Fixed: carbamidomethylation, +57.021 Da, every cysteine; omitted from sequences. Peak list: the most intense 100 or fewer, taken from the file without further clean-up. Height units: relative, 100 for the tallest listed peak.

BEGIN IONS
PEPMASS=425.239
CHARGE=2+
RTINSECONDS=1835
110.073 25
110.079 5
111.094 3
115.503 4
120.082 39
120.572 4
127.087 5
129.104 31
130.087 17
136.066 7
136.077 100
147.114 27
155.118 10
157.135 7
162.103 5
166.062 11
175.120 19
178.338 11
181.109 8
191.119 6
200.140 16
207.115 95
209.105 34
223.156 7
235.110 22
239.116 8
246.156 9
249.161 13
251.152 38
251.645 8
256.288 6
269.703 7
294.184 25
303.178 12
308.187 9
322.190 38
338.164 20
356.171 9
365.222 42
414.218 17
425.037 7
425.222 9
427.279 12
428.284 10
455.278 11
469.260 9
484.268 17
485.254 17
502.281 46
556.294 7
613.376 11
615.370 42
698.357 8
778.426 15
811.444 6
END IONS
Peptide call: AYIHAFK
Confidence: confident, 99%
Formula: C42H60N10O9
Theoretical neutral mass: 848.4545 Da
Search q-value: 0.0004
Assignments: [(110.073, "immonium H"), (120.082, "immonium F"), (129.104, "y1-H2O+"), (130.087, "y1-NH3+"), (136.077, "immonium Y"), (147.114, "y1+"), (181.109, "internal HA-CO"), (207.115, "a2+"), (209.105, "internal HA"), (223.156, "internal IH-CO"), (235.110, "b2+"), (251.152, "internal IH"), (251.645, "y4++"), (294.184, "y2+"), (308.187, "y5++"), (322.190, "internal IHA"), (365.222, "y3+"), (414.218, "internal YIH"), (469.260, "internal IHAF"), (484.268, "y4-H2O+"), (485.254, "b4+"), (502.281, "y4+"), (556.294, "b5+"), (615.370, "y5+"), (778.426, "y6+")]

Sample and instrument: Cleavage enzyme: trypsin. MS2 spectra: HCD, acquired on Orbitrap Fusion Lumos.